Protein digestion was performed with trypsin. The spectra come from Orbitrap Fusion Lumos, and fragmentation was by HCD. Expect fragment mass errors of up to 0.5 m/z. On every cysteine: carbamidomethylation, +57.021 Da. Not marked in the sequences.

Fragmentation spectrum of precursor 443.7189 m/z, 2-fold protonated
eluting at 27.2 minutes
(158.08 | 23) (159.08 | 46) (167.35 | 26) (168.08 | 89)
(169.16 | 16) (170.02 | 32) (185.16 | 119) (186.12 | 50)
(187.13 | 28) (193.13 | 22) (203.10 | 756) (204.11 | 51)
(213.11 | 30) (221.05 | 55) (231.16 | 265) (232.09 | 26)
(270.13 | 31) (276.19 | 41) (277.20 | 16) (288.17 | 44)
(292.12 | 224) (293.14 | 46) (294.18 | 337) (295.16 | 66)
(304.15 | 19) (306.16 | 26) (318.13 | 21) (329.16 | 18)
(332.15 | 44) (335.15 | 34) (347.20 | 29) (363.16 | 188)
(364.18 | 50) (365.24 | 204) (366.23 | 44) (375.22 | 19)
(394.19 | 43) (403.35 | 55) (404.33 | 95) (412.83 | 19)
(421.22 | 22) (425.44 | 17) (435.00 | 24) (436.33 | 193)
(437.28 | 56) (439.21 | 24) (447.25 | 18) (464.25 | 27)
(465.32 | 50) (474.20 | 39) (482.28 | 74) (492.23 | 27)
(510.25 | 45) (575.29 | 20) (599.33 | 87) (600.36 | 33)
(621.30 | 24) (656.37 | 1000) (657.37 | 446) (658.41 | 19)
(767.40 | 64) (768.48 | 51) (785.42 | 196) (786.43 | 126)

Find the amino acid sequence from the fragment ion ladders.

The precursor's neutral mass is 885.423 Da, given m/z 443.7189 and charge 2+.

y-ion series, C-terminus onward, starting at 19.018 (water plus a proton):
y2 294.18: +275.16 = a gap that may be C(+57.02) + D, or F + K/Q, or K/Q + M(+15.99) (this step gives no order)
y3 365.24: +71.06 = A
y4 436.33: +71.09 = A
y5 599.33: +163.00 = Y
y6 656.37: +57.04 = G
y7 785.42: +129.05 = E
From the last y ion to the intact peptide (MH+): 101.01 = T

b ions read from the N-terminal end; the starting point is a proton (1.007):
b2 231.16: +230.15 = a gap that may be D + D, or E + T, or M + V (this step gives no order)
b3 288.17: +57.01 = G

From these steps alone: TEGYAA<275.16>.

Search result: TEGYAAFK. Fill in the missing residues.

FK weighs 275.163, for the gap of 275.16.
The peptide's calculated mass is 885.423 Da.

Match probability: 99%
Matched peaks: y6 (656.37); a2 (203.10); y6 iso1 (657.37); y2 (294.18); b2 (231.16); y3 (365.24); y7 (785.42); y4 (436.33); y7 iso1 (786.43); y5 (599.33); y7-H2O (767.40); y4 iso1 (437.28); b3 (288.17); y3 iso1 (366.23); y2-H2O (276.19); y5 iso1 (600.36); b3-H2O (270.13); b2-H2O (213.11); y3-H2O (347.20); b6-H2O (575.29)